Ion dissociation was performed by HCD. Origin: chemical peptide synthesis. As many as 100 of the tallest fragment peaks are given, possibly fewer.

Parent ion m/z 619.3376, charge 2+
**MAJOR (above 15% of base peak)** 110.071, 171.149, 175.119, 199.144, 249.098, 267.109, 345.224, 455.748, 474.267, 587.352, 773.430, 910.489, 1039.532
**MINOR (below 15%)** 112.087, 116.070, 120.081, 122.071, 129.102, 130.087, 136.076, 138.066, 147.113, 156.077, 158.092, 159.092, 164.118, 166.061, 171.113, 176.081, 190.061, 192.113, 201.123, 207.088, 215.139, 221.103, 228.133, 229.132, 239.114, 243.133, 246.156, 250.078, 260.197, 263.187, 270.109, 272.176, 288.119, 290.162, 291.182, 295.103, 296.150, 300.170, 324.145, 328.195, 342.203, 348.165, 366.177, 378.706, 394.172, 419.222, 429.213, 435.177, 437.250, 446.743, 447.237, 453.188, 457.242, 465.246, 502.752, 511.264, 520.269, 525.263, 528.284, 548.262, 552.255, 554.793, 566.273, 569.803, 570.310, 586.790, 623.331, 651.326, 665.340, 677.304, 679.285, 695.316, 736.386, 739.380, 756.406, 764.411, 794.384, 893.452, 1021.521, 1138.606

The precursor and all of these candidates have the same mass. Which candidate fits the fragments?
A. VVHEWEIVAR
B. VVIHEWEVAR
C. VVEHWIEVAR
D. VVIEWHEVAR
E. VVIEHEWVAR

VVEHWIEVAR (C). Matches among the b and y ions: 14 for A, 12 for B, 17 for C, 12 for D and 10 for E.

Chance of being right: 99%
Explained peaks:
110.07,immonium H
112.09,immonium R-NH3
158.09,y1-NH3
159.09,immonium W
171.11,int. VA
171.15,a2
175.12,y1
199.14,b2
215.14,int. IE-CO
229.13,y2-NH3
239.11,int. EH-CO
243.13,int. IE
246.16,y2
249.10,int. EH-H2O
267.11,int. EH
272.18,int. WI-CO
296.15,int. HW-CO
300.17,int. WI
324.15,int. HW
328.20,y3-NH3
342.20,int. IEV
345.22,y3
348.17,int. VEH-H2O
366.18,int. VEH
378.71,y6-NH3++
429.21,int. WIE
435.18,int. EHW-H2O
437.25,a4
446.74,y7-H2O++
453.19,int. EHW
455.75,y7++
457.24,y4-NH3
465.25,b4
474.27,y4
511.26,y8-H2O++
520.27,y8++
528.28,int. WIEV
552.26,int. VEHW
566.27,int. EHWI
569.80,y9++
570.31,y9++ iso1
587.35,y5
623.33,a5
651.33,b5
756.41,y6-NH3
764.41,b6
773.43,y6
893.45,b7
910.49,y7
1021.52,y8-H2O
1039.53,y8
1138.61,y9